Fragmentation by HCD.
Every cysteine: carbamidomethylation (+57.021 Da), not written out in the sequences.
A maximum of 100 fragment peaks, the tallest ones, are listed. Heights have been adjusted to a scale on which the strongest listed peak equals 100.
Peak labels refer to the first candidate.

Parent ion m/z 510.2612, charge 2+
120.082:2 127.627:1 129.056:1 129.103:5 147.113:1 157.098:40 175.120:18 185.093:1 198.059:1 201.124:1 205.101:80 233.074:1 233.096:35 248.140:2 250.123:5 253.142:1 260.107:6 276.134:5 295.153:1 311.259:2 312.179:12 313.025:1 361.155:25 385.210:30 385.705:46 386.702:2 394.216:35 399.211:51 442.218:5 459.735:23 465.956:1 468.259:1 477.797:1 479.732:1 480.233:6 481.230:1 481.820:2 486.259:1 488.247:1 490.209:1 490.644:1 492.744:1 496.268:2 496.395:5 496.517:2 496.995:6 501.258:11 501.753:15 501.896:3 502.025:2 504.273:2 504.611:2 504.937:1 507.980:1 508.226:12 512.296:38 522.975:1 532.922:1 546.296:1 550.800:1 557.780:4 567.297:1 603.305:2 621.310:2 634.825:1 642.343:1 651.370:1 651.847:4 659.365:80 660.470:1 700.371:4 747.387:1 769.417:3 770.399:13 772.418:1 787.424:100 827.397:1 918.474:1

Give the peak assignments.
787.424	y6
205.101	a2
659.365	y5
399.211	y3
385.705	y6-NH3++
512.296	y4
233.096	b2
394.216	y6++
385.210	y6-H2O++
361.155	b3
459.735	y7++
175.120	y1
770.399	y6-NH3
312.179	y2
508.226	b4
501.258	precursor-H2O++
260.107	int MQ
480.233	a4
276.134	int QF
769.417	y6-H2O
120.082	immonium F
621.310	b5
248.140	y4-NH3++
603.305	b5-H2O
490.209	b4-H2O
827.397	b7-H2O
642.343	y5-NH3
295.153	y2-NH3
201.124	int IS

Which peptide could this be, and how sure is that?
1. TMQFISHR, 99%

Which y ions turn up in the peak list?
y1, y2, y3, y4, y5, y6 and y7.

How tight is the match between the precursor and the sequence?
From the calculated m/z, 510.2582, an error of +5.9 ppm follows.